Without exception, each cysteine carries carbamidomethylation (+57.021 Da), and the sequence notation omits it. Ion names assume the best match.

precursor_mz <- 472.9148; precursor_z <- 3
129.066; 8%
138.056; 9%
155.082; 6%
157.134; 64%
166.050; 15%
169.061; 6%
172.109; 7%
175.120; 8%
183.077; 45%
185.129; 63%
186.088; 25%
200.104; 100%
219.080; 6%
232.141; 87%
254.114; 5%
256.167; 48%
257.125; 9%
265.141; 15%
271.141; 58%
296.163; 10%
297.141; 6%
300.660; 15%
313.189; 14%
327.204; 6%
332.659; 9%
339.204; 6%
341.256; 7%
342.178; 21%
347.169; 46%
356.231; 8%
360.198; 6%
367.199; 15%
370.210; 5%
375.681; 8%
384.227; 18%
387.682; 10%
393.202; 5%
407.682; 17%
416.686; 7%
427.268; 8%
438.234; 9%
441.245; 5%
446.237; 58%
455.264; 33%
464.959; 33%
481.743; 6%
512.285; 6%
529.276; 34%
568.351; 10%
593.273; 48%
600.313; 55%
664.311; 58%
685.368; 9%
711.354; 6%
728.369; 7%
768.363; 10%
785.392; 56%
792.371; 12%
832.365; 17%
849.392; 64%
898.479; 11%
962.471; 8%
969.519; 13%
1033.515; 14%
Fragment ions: 175.12 -> y1; 232.14 -> y2; 347.17 -> y3; 446.24 -> y4; 593.27 -> y5; 297.14 -> y5++; 664.31 -> y6; 332.66 -> y6++; 792.37 -> y7; 849.39 -> y8; 962.47 -> y9; 481.74 -> y9++; 1033.52 -> y10; 200.10 -> b2; 271.14 -> b3; 384.23 -> b4; 455.26 -> b5; 568.35 -> b6; 529.28 -> y5-CH4SO; 265.14 -> y5-CH4SO++; 300.66 -> y6-CH4SO++; 728.37 -> y7-CH4SO; 387.68 -> y7-H2O++; 785.39 -> y8-CH4SO; 832.37 -> y8-NH3; 416.69 -> y8-NH3++; 898.48 -> y9-CH4SO; 969.52 -> y10-CH4SO; 600.31 -> y12-H2O++; 183.08 -> b2-NH3; 254.11 -> b3-NH3; 367.20 -> b4-NH3; 438.23 -> b5-NH3; 172.11 -> a2; 356.23 -> a4; 427.27 -> a5; 157.13 -> int. AI-CO; 185.13 -> int. AI; 186.09 -> int. GQ; 219.08 -> int. AM[+15.9949]; 256.17 -> int. AIA; 257.13 -> int. GQA; 313.19 -> int. QAI; 370.21 -> int. AIGQ
Peptide: AQAIAIGQAM[+15.9949]VDGR
ID confidence: confident
Close rivals: none
Elemental formula: C58H101N19O20S
Explained intensity: 86%
Cleavages seen: 12 of 13
From protein: 1-phosphatidylinositol 3-phosphate 5-kinase (PIKFYVE, Q9Y2I7)
Precursor neutral mass: 1415.723 Da
Stretches of unproven order: A1-Q2

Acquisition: Sampled organism(s): Homo sapiens. The peptides come from proteins digested with trypsin. Method used for fragmentation: HCD.